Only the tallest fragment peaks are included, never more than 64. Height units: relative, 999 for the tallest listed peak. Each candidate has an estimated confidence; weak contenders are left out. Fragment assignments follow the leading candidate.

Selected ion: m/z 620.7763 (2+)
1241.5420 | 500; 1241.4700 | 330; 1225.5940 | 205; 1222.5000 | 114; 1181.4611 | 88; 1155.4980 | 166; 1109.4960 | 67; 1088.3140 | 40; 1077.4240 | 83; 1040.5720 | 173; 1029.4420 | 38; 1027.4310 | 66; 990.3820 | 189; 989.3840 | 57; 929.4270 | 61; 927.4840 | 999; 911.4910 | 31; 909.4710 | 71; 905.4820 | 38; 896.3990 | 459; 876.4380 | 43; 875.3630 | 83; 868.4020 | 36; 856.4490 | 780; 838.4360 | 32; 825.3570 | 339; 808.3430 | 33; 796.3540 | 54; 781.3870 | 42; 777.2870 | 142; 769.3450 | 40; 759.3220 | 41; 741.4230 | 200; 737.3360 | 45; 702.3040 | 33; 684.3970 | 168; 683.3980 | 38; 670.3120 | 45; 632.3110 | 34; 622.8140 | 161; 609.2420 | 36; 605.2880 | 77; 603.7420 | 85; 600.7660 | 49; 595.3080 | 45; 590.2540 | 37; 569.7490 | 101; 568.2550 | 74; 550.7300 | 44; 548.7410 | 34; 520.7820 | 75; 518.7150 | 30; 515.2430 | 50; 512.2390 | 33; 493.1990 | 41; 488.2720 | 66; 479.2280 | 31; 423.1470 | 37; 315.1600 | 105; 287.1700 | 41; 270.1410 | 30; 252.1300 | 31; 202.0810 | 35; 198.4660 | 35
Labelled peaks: y8 = 896.40 | y7 = 825.36 | y5 = 605.29 | y9 = 1027.43 | y7-NH3 = 808.34
Candidates, best first: {"AAAMAGYGQMNR": "65%"}
Neutral mass: 1239.538 Da

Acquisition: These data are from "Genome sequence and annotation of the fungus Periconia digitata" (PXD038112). Organism(s): Periconia digitata. Sample details: strain: Y3 (CNCM I-4278); material: mycelium. The proteins underwent trypsin digestion. Instrument | timsTOF Pro.